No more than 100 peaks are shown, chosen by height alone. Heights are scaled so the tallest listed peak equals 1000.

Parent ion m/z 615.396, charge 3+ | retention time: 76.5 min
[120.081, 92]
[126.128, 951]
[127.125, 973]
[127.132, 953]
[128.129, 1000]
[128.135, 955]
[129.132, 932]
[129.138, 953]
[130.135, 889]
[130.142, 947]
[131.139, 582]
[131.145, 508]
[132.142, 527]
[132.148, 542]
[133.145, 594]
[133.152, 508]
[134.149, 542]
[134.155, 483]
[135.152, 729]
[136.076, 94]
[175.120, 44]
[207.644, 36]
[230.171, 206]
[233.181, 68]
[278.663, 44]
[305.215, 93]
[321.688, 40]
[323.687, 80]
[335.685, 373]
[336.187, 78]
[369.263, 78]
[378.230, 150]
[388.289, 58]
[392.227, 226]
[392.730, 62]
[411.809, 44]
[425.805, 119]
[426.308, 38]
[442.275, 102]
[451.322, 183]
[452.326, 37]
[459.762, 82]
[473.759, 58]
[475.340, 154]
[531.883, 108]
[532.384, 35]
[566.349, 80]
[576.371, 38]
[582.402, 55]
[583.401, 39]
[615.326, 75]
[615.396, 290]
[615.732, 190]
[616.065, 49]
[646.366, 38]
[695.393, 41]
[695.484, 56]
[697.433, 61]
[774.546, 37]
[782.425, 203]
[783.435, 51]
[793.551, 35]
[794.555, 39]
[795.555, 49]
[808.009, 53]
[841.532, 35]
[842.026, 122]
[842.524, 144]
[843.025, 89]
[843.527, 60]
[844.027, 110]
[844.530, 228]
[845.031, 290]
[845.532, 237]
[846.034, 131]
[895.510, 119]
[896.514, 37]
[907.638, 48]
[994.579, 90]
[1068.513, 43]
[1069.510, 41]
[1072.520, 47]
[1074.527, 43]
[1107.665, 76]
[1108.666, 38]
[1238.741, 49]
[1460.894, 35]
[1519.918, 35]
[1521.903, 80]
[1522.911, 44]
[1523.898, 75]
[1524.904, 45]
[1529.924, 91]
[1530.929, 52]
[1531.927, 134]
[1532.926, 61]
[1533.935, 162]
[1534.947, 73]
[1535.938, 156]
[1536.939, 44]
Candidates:
1. [TMTpro]-K[TMTpro]IVLSEDK[TMTpro] [99%]
Modified residues: a TMTpro tag on the N-terminus, a TMTpro tag on K1 and a TMTpro tag on K8 | Share of listed intensity explained: 75% | Cleavages seen: 7 of 7 | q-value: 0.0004 | Protein: Beta-mannosidase (Manba, Q8K2I4) | Protein positions: 491-498 | Taxon: Mus musculus | Measured neutral mass: 1843.166 Da | Order taken from the database: none
Assignments: 128.129 reporter ion, 127.125 reporter ion, 128.135 reporter ion, 127.132 reporter ion, 129.138 reporter ion, 126.128 reporter ion, 130.142 reporter ion, 129.132 reporter ion, 130.135 reporter ion, 135.152 reporter ion, 133.145 reporter ion, 131.139 reporter ion, 132.148 reporter ion, 134.149 reporter ion, 132.142 reporter ion, 131.145 reporter ion, 133.152 reporter ion, 134.155 reporter ion, 615.396 parent(3+), 782.425 y4, 615.732 parent(3+) M+1, 451.322 y1, 475.340 b3(2+), 425.805 b2(2+), 895.510 y5, 531.883 b4(2+), 305.215 intact tag, 994.579 y6, 566.349 y2, 369.263 b1(2+), 1107.665 y7, 697.433 b7(2+), 783.435 y4 M+1, 616.065 parent(3+) M+2, 695.393 y3, 1108.666 y7 M+1, 426.308 b2(2+) M+1, 896.514 y5 M+1, 452.326 y1 M+1, 532.384 b4(2+) M+1

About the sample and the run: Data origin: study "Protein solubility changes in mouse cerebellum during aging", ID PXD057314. The sample was taken from Mus musculus. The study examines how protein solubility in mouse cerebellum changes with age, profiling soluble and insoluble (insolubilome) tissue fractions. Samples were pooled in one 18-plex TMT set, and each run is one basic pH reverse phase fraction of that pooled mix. Enzymatic digestion was performed using trypsin. Spectra from Orbitrap Exploris 480, fragmentation method HCD.